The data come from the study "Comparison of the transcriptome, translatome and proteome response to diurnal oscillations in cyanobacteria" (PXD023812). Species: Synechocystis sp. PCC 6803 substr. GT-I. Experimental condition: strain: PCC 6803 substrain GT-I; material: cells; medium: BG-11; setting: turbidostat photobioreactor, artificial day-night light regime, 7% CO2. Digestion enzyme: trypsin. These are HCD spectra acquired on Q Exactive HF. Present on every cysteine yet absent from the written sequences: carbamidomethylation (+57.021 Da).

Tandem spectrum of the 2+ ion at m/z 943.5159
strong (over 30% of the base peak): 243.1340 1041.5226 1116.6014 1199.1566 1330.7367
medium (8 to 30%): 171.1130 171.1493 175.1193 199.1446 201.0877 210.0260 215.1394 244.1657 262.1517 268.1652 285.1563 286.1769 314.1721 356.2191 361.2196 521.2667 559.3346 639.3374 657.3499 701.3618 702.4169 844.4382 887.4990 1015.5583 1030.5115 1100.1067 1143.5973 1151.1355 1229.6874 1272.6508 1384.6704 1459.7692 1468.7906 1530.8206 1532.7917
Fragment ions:
y10 1116.6014
b2 243.1340
y12 1330.7367
y11 1229.6874
y1 175.1193
y3 361.2196
y8 887.4990
b3 356.2191
y13 1459.7692
y2 262.1517
y14 1530.8206
a2 215.1394
y9 1015.5583
internal-AE 201.0877
b6-H2O 639.3374
internal-EIA 314.1721
b6 657.3499
y6 702.4169
Peptide: LEIAETLTQNADLIVSR
Reliability: 99%
Molecular formula: C81H140N22O29
Calculated monoisotopic mass: 1885.0157 Da
Share of listed intensity explained: 47%
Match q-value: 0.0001
Neutral mass: 1885.017 Da
Stretches of unproven order: L1-E2, N10-A11, D12-I14